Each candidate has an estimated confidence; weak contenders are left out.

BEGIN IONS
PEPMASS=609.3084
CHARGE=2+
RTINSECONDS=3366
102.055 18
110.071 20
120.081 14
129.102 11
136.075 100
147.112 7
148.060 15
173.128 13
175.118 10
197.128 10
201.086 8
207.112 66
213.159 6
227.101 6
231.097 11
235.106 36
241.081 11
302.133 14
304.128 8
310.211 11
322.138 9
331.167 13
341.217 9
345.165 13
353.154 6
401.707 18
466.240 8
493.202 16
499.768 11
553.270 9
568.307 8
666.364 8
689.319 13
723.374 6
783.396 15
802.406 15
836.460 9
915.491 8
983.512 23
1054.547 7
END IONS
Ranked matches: {"YASINTHLGIE": "99%"}
Modifications: none
Molecular formula: C54H84N14O18
Theoretical neutral mass: 1216.6088 Da
Mass error: -5.4 ppm
Explained intensity: 55%
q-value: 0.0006
Specificity: one end was not made by the enzyme
Order not fixed by the main ion series: N5-T6, H7-I10
Peaks accounted for: 148.060 [y1]; 568.307 [y5]; 783.396 [y7]; 983.512 [y9]; 1054.547 [y10]; 235.106 [b2]; 322.138 [b3]; 304.128 [b3-H2O]; 207.112 [a2]; 353.154 [internal NTH]; 466.240 [internal INTH]; 102.055 [immonium E]; 110.071 [immonium H]; 136.075 [immonium Y]

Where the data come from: The biological source of the sample is Homo sapiens. Conditions of this sample: material: cells; treatment: bait: FLAG-S-USP46; extract: tandem affinity purification (anti-FLAG then S-protein). The protease used was trypsin. Mass spectrometer: Q Exactive. Fragmentation method: HCD.